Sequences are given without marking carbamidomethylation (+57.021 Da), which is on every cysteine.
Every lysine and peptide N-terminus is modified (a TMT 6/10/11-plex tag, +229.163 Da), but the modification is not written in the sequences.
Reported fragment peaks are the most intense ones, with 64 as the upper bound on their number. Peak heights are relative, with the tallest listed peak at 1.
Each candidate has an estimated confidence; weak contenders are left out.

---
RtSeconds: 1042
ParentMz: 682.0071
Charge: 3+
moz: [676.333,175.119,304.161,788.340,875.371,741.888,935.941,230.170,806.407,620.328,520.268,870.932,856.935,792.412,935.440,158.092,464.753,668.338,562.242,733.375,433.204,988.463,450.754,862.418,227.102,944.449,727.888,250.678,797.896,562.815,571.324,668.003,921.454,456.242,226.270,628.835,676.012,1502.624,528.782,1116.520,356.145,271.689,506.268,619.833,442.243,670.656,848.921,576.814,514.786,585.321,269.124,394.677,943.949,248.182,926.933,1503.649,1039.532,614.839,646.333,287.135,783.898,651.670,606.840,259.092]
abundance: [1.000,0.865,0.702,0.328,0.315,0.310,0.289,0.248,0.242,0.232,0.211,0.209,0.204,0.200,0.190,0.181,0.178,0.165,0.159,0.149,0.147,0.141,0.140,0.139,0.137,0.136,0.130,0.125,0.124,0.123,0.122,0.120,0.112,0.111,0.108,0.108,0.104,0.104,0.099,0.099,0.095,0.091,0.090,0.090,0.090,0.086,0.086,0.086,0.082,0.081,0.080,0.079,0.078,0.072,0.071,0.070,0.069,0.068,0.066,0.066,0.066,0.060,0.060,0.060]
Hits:
1. RRPCEQISPEEEER | high
Mods: only the fixed ones | Formula: C80[13C]4H139N26[15N]O30S | Calculated monoisotopic mass: 2043.0006 Da | Explained intensity: 74% | Bond coverage: 9 of 13 | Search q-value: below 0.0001 | Organism: Homo sapiens | Precursor neutral mass: 2042.999 Da | Residues the ladder does not order: R1-R2, P3-E5, P9-E10
Matched peaks: {"y1-NH3": 158.092, "y1": 175.119, "internal-PE": 227.102, "whole tag": 230.170, "internal-EE": 259.092, "b2++": 271.689, "y2-NH3": 287.135, "y2": 304.161, "internal-PEE": 356.145, "y6++": 394.677, "y3": 433.204, "b5-NH3++": 456.242, "b5++": 464.753, "b6-NH3++": 520.268, "b6++": 528.782, "y4": 562.242, "b7-NH3++": 576.814, "b7++": 585.321, "b8-H2O++": 619.833, "b8-NH3++": 620.328, "b8++": 628.835, "parent-H2O+++": 676.012, "parent-NH3+++": 676.333, "b10-NH3++": 733.375, "b10++": 741.888, "y6": 788.340, "b11-NH3++": 797.896, "b11++": 806.407, "b12-NH3++": 862.418, "b12++": 870.932, "y7": 875.371, "b13-NH3++": 926.933, "b13++": 935.440, "b13++ isotope": 935.941, "y8": 988.463, "b6-NH3": 1039.532, "y9": 1116.520, "y12": 1502.624}

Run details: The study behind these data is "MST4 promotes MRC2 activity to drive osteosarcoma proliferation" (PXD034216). The biological material was derived from Homo sapiens. Sample conditions: strain: SaOS-2; material: osteosarcoma cells; tmt mix: MST4 overexpression and empty vector control, three replicates each. Cleavage enzyme: trypsin. Tandem mass spectra were obtained on Orbitrap Fusion by means of HCD fragmentation.